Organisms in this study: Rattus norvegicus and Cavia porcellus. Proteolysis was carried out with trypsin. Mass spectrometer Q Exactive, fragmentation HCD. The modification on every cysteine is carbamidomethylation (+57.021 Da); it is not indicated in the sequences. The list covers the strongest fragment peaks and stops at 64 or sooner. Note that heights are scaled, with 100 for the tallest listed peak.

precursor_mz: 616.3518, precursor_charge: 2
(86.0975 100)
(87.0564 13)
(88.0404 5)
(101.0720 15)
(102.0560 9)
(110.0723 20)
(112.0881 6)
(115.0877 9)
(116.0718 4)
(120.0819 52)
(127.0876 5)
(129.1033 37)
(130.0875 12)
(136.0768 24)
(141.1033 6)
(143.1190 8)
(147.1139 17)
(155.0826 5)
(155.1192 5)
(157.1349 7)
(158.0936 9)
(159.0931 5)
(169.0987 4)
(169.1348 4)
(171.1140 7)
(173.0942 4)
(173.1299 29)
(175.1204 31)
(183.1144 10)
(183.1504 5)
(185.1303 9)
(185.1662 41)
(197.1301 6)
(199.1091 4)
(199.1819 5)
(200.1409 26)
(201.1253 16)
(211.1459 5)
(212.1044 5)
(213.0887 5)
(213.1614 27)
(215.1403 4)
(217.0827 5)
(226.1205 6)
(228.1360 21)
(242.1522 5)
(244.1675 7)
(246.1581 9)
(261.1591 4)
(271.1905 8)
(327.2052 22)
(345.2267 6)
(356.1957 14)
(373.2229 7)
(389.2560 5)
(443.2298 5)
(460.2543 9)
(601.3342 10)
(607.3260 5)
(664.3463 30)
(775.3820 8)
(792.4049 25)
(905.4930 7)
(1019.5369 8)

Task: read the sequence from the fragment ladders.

Converting the precursor at m/z 616.3518 (2+) to neutral mass gives 1230.689 Da.

In the y series, reading runs from the C-terminus and begins at water plus a proton (19.018):
y1 175.1204: +156.1026 = R
y3 373.2229: +198.1025 = perhaps P + T (order unknown)
y4 460.2543: +87.0314 = S
y5 607.3260: +147.0717 = F
y6 664.3463: +57.0203 = G
y7 792.4049: +128.0586 = Q
y8 905.4930: +113.0881 = L/I
y9 1019.5369: +114.0439 = N
End of the y ladder to MH+: 212.16 = perhaps L/I + V (order unknown)

The b ions, taken from the N-terminus, build up from a proton (1.007):
b2 213.1614: +212.1541 = perhaps L/I + V (order unknown)
b3 327.2052: +114.0438 = N

Sequence with mass gaps: {212.1541}NLQGFS{198.1025}R. I and L are not distinguished.

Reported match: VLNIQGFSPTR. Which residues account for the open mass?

- VL: calculated 212.152, observed 212.1541
- PT: calculated 198.100, observed 198.1025
Whole peptide: calculated 1230.672 Da, measured 1230.689.

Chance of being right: 99%
Marked peaks:
ion	m/z
immonium L/I	86.0975
immonium N	87.0564
immonium Q	101.0720
immonium R-NH3	112.0881
immonium F	120.0819
y1-NH3	158.0936
PT-CO internal	171.1140
y1	175.1204
a2	185.1662
PT internal	199.1091
LN-CO internal	200.1409
b2	213.1614
LN internal	228.1360
IQ internal	242.1522
b3	327.2052
y3-NH3	356.1957
y3	373.2229
y4-NH3	443.2298
y4	460.2543
y5	607.3260
y6	664.3463
y7-NH3	775.3820
y7	792.4049
y8	905.4930
y9	1019.5369